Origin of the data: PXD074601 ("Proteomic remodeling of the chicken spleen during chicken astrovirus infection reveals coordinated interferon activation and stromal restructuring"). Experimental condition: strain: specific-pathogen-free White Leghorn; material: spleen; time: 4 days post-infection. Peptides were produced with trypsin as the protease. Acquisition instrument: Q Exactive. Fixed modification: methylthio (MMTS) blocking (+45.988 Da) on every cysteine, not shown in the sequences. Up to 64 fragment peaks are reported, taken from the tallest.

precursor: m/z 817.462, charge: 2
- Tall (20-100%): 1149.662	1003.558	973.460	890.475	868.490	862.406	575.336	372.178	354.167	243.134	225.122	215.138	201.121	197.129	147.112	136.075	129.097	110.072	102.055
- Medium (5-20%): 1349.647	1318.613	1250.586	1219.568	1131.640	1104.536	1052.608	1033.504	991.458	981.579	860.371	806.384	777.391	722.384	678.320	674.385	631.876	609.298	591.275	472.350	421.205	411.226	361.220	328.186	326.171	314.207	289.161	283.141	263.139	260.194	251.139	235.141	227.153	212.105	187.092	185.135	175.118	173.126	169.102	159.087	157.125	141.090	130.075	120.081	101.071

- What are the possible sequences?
  ELELPALGHSDVLIK
Estimated probability: 0.99

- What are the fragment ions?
  102.055: a1
110.072: Imm-H
147.112: y1
215.138: a2
225.122: b2-H2O
243.134: b2
260.194: y2
328.186: internal DVL
354.167: b3-H2O
372.178: b3
411.226: internal ELPA
472.350: y4
575.336: y11++
631.876: y12++
868.490: y8
981.579: y9
1052.608: y10
1131.640: y11-H2O
1149.662: y11
Probable co-eluting peptide: SILVDLEPGTMDSVR (2+, m/z 816.41): y1 175.118, b3 314.207, y3 361.220, y8 862.406, y10 1104.536, y11 1219.568